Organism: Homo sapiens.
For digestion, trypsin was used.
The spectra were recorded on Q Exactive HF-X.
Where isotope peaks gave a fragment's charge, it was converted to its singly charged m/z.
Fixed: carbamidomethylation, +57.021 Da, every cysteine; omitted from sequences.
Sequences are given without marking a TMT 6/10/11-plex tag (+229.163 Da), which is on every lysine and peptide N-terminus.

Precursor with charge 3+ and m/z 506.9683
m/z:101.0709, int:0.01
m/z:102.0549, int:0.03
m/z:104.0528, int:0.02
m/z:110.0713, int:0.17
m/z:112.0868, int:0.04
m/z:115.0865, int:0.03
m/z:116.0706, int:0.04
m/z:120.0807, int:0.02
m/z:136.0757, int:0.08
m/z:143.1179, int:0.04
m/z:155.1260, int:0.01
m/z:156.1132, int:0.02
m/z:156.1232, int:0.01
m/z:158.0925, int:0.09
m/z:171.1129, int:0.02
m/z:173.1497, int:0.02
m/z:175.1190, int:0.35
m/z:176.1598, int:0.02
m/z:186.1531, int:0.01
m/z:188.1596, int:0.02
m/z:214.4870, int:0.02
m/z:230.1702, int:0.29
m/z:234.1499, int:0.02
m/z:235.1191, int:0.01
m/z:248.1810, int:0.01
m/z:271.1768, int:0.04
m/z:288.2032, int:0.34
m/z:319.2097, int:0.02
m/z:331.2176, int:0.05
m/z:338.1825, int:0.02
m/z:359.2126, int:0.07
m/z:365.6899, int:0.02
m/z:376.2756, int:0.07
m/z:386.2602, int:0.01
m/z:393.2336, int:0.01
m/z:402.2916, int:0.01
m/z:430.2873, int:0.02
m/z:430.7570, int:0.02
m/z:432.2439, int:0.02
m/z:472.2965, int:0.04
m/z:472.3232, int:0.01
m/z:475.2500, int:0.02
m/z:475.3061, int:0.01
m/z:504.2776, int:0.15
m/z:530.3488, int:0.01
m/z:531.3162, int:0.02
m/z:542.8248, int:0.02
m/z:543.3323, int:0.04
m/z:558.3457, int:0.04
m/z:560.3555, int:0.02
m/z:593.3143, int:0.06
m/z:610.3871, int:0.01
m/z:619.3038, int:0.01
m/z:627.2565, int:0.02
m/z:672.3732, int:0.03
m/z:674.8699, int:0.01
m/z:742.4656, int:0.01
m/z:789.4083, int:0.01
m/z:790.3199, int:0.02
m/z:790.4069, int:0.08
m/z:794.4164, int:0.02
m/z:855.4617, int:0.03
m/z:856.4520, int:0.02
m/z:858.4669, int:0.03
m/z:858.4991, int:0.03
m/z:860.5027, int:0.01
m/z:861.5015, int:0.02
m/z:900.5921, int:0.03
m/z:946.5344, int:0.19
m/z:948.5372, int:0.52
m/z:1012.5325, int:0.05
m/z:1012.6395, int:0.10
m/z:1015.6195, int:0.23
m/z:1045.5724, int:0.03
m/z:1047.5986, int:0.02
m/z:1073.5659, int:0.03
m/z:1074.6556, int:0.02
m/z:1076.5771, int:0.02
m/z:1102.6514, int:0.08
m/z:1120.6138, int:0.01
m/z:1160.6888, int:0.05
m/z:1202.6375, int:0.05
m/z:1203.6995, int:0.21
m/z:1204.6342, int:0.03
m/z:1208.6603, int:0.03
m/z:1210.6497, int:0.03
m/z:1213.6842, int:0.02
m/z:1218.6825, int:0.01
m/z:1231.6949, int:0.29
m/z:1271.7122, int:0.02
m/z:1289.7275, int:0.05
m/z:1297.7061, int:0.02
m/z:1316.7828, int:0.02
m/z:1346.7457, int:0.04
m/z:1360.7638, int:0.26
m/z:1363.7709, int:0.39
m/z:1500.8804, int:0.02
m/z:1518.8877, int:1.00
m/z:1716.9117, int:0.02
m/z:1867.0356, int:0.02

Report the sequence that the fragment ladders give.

At charge 3+, a precursor m/z of 506.9683 gives a neutral mass of 1517.883 Da.

y series, C-terminal end first, starting from the mass of water plus a proton (19.018):
y1 175.1190: +156.1012 = R
y2 288.2032: +113.0842 = L/I
y4 504.2776: +216.0744 = a gap consistent with D + T, or E + S
y5 619.3038: +115.0262 = D
y7 1047.5986: +428.2948 = a gap consistent with A + K(+229.16)
y8 1160.6888: +113.0902 = L/I
Subtracting the last y ion from MH+: 358.20 = E with the terminal +229.16

b-ion series, N-terminus onward, starting at 1.007 (a proton):
b1 359.2126: +358.2053 = E with the terminal +229.16
b2 472.2965: +113.0839 = L/I
b3 543.3323: +71.0358 = A
b4 900.5921: +357.2598 = K(+229.16)
b5 1015.6195: +115.0274 = D
b6 1102.6514: +87.0319 = S
b7 1231.6949: +129.0435 = E
(MH+ - H2O) less the final b ion: 269.18 = a gap consistent with L/I + R

Match = ELAKDSELR, mass (calc.) = 1517.882 Da. The ladders do not distinguish L from I.

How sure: 0.99
Peak identities: 1518.8877: precursor | 175.1190: y1 | 288.2032: y2 | 230.1702: cleaved tag | 1231.6949: b7 | 1015.6195: b5 | 1203.6995: a7 | 504.2776: y4 | 158.0925: y1-NH3 | 1102.6514: b6 | 359.2126: b1 | 331.2176: a1 | 1160.6888: y8 | 112.0868: imm(R-NH3) | 472.2965: b2 | 271.1768: y2-NH3 | 543.3323: b3 | 102.0549: imm(E) | 900.5921: b4 | 1047.5986: y7 | 1074.6556: a6 | 1213.6842: b7-H2O | 542.8248: b6-H2O^2 | 619.3038: y5